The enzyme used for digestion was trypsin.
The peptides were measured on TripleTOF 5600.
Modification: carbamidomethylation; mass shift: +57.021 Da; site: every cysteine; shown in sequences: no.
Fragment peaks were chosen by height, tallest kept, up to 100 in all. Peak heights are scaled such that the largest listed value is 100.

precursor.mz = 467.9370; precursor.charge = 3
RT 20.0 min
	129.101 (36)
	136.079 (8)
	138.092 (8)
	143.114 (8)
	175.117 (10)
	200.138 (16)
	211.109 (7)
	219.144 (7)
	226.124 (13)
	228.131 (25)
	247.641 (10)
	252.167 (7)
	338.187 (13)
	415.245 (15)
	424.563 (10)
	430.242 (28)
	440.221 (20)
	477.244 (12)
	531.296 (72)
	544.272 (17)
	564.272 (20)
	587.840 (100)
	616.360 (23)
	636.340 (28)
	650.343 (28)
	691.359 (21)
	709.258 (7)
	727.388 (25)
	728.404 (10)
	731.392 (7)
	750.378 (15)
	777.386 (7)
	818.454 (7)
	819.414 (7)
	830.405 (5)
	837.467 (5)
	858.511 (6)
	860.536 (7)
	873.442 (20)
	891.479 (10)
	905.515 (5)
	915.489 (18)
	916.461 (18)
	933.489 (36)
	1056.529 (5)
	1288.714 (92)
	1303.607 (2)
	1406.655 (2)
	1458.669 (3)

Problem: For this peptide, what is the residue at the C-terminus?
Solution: The residue is arginine (R).

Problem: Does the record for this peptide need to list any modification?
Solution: None.

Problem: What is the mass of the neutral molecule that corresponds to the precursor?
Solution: (m/z − 1.00728) × 3 = 1400.789 Da.

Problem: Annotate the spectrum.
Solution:
175.117	y1+
338.187	y2+
247.641	y3++
933.489	y7+
531.296	y8++
587.840	y9++
1288.714	y10+
430.242	y10+++
228.131	b2+
691.359	y5-NH3+
819.414	y6-NH3+
915.489	y7-H2O+
916.461	y7-NH3+
636.340	y10-NH3++
211.109	b2-NH3+
891.479	b8-NH3+
200.138	a2+

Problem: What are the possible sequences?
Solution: INIKPQVDRYR (99%)